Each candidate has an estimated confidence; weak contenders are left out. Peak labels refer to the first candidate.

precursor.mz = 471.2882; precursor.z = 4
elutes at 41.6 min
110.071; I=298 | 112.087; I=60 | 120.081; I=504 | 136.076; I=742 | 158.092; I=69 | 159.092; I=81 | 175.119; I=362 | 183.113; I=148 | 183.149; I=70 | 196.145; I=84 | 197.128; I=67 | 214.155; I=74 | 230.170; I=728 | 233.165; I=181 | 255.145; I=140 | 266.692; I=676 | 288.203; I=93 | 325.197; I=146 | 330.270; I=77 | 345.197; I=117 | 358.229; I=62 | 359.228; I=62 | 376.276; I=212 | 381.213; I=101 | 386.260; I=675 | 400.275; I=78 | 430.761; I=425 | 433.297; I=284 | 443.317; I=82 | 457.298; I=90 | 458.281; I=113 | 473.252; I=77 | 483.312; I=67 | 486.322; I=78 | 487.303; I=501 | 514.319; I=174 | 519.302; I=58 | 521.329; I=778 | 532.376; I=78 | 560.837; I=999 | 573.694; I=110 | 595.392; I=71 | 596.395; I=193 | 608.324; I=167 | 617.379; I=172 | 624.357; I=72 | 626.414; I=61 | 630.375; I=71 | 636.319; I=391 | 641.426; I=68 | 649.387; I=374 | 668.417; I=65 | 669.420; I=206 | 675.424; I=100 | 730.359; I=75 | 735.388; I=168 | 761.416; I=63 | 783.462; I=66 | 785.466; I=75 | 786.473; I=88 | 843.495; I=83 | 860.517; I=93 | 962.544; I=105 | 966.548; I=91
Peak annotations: [(175.12, "y1 +R"), (532.38, "y2 +K[+229.1629]"), (266.69, "y2²⁺"), (860.52, "y6"), (430.76, "y6²⁺"), (487.30, "y7²⁺ +L"), (560.84, "y8²⁺ +F"), (617.38, "y9²⁺ +I"), (573.69, "y11³⁺ +K[+229.1629]Q"), (521.33, "b2 +YK[+229.1629]"), (649.39, "b3 +Q"), (325.20, "b3²⁺"), (158.09, "y1-NH3"), (630.38, "y3-NH3"), (786.47, "y5-NH3"), (843.50, "y6-NH3"), (486.32, "internal K[+229.1629]Q"), (112.09, "R-NH3 immonium"), (120.08, "F immonium"), (136.08, "Y immonium"), (230.17, "tag ion")]
Candidate peptides:
- YK[+229.1629]QIFLGGVDK[+229.1629]R (0.99)
Elemental formula: C82[13C]8H146N20[15N]2O21; Theoretical neutral mass: 1881.1242 Da; Precursor mass error: -0.3 ppm; Share of listed intensity explained: 56%; Bond coverage: 8 of 11; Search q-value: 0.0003; Species: Mus musculus

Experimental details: Sample source (organism): Mus musculus. The sample: strain: C57BL/6N; sex: male and female mixed in TMT set. The protease here was trypsin. Fragment spectra were generated by HCD and measured on Orbitrap Exploris 240.